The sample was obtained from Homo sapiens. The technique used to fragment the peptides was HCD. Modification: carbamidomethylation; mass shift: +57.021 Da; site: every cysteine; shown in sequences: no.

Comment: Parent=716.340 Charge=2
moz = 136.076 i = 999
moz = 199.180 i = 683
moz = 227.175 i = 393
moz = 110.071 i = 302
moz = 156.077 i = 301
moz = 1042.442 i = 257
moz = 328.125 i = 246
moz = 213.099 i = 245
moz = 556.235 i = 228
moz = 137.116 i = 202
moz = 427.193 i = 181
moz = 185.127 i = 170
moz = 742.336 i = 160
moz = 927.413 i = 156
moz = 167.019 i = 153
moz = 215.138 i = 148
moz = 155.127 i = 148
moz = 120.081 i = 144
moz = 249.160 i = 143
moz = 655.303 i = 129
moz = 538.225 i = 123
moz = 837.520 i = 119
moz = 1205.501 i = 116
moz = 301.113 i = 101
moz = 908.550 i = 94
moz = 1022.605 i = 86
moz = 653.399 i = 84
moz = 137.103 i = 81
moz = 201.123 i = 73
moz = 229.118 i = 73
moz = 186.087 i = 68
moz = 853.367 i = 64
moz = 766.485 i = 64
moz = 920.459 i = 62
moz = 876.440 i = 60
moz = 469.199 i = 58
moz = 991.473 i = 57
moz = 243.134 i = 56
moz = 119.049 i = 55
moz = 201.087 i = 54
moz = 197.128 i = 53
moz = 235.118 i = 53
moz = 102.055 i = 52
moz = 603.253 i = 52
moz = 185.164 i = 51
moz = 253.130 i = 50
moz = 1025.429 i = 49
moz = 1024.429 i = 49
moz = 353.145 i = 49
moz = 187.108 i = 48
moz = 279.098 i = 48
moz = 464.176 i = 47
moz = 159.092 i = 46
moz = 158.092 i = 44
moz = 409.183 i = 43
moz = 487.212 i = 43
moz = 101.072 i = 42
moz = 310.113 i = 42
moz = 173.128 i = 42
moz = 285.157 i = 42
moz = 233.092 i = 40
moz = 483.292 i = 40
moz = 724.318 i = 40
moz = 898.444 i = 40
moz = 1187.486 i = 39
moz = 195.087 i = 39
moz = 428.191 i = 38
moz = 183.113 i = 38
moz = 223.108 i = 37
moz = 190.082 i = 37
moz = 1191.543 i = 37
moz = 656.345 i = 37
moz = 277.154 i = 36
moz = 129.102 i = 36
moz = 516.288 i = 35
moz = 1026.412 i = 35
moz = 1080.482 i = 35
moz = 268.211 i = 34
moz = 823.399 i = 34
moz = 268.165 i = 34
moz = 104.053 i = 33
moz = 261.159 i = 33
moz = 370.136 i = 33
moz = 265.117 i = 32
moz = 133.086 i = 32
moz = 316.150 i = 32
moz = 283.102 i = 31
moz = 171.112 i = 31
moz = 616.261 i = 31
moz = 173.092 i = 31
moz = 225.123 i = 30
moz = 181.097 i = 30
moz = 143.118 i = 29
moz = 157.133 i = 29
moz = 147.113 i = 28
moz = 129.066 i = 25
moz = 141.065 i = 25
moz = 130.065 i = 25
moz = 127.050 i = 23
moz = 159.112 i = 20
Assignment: ILYN[Deamidated]GQSVEVDGH 99%
Modifications: deamidation on N4
Formula: C62H94N16O23
Calculated monoisotopic mass: 1430.6678 Da
Share of listed intensity explained: 63%
Protein match: Receptor-type tyrosine-protein phosphatase F (PTPRF, P10586)
Location: 1046-1058
Species: Homo sapiens
Observed mass: 1430.665 Da
Order taken from the database: G5-Q6
Ions assigned:
ion	m/z
imm(Q)	101.072
imm(E)	102.055
imm(H)	110.071
imm(Y)	136.076
y(1)	156.077
internal-GQ-CO	158.092
internal-SV-CO	159.112
internal-GQ	186.087
internal-SV	187.108
y(2)-H2O	195.087
a(2)	199.180
internal-VE-CO	201.123
y(2)	213.099
b(2)	227.175
internal-VE	229.118
internal-LY-CO	249.160
internal-LY	277.154
internal-YN[Deamidated]	279.098
internal-N[Deamidated]GQ	301.113
y(3)-H2O	310.113
internal-SVE	316.150
y(3)	328.125
y(4)-H2O	409.183
y(4)	427.193
internal-YN[Deamidated]GQ	464.176
y(5)-H2O	538.225
y(5)	556.235
y(11) 2+	603.253
y(6)	655.303
y(7)-H2O	724.318
y(7)	742.336
y(8)-NH3	853.367
b(8)	876.440
y(9)	927.413
y(10)-H2O	1024.429
y(10)-H2O isotope	1025.429
y(10)	1042.442
y(11)-H2O	1187.486
y(11)	1205.501